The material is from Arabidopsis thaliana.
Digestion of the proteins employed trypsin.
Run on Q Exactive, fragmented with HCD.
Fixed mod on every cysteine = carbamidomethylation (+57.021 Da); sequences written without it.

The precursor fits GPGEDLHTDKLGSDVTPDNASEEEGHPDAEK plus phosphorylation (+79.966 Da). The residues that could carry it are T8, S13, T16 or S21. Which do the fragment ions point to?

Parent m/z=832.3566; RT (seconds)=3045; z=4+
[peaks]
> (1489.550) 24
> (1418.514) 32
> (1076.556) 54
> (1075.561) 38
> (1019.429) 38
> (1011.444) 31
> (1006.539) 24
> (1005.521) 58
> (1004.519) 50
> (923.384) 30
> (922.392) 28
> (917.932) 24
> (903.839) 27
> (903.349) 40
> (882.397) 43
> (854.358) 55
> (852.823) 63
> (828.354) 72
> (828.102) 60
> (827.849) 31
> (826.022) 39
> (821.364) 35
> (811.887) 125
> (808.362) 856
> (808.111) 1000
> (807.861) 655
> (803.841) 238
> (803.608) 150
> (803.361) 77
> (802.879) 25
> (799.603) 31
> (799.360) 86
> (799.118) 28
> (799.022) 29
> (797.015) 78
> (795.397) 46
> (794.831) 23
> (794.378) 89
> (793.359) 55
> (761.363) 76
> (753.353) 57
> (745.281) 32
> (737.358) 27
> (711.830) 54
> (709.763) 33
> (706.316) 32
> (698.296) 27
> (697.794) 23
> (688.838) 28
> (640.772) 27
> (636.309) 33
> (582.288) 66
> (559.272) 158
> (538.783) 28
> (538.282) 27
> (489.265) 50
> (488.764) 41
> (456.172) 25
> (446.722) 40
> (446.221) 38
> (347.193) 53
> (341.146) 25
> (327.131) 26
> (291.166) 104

Modification at S21 explains b16(2+) at 811.887, y15(2+) at 852.823 and b18(2+) at 917.932; modification at T16 does not. Supporting ion data: b15(2+) at 761.363, b16(2+) at 811.887 and y15(2+) at 852.823. Fit: S21, not S13. Fits S21, not T8: b11(2+) at 582.288, b15(2+) at 761.363 and b16(2+) at 811.887. The residue carrying it is S21: GPGEDLHTDKLGSDVTPDNAS[Phospho]EEEGHPDAEK.

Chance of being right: 99%
Annotation: 327.131 int(PDN); 341.146 b4; 347.193 y3; 456.172 b5; 559.272 y5; 582.288 b11(2+); 640.772 y12-H3PO4(2+); 697.794 y13-H3PO4(2+); 698.296 y13-H3PO4(2+) iso1; 706.316 b7; 711.830 b14(2+); 753.353 y7; 761.363 b15(2+); 802.879 b16-H2O(2+); 803.841 y15-H3PO4(2+); 807.861 p-H3PO4(4+); 808.111 p-H3PO4(4+) iso1; 808.362 p-H3PO4(4+) iso2; 811.887 b16(2+); 827.849 p-H2O(4+); 828.102 p-NH3(4+); 828.354 p-NH3(4+) iso1; 852.823 y15(2+); 854.358 y16-H3PO4(2+); 882.397 y8; 903.349 y16(2+); 917.932 b18(2+); 922.392 b9; 923.384 b26(3+); 1011.444 y9